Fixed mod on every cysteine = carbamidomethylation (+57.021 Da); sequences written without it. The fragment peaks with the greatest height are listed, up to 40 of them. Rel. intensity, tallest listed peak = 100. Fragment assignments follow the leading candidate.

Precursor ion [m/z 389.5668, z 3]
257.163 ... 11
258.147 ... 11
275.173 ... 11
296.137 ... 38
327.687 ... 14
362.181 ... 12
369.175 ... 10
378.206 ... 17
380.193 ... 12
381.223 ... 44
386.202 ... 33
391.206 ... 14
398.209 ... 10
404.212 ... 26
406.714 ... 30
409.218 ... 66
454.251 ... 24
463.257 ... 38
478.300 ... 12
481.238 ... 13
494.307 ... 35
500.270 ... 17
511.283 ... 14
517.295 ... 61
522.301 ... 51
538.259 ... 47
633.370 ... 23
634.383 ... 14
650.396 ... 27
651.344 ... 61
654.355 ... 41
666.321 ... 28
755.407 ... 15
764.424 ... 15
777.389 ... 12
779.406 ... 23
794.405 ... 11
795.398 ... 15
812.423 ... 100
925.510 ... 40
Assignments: 275.173 y2; 404.212 y3; 517.295 y4; 654.355 y5; 327.687 y5²⁺; 755.407 y6; 378.206 y6²⁺; 812.423 y7; 406.714 y7²⁺; 925.510 y8; 463.257 y8²⁺; 650.396 b6; 257.163 y2-H2O; 258.147 y2-NH3; 386.202 y3-H2O; 500.270 y4-NH3; 794.405 y7-H2O; 795.398 y7-NH3; 398.209 y7-NH3²⁺; 454.251 y8-H2O²⁺; 511.283 y9-NH3²⁺; 633.370 b6-NH3; 296.137 internal GTH; 362.181 internal HIE-H2O; 380.193 internal HIE; 409.218 internal LGTH; 481.238 internal THIE
Candidate: KILGTHIEQK
Match confidence: firm
Elemental formula: C52H91N15O15; Monoisotopic mass: 1165.6819 Da; Neutral mass: 1165.679 Da; Residues the ladder does not order: K1-I2, Q9-K10

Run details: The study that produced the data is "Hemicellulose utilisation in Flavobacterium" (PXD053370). Organism of origin: Flavobacterium sp. F52. The enzyme used for digestion was trypsin. These spectra were measured on Orbitrap Fusion.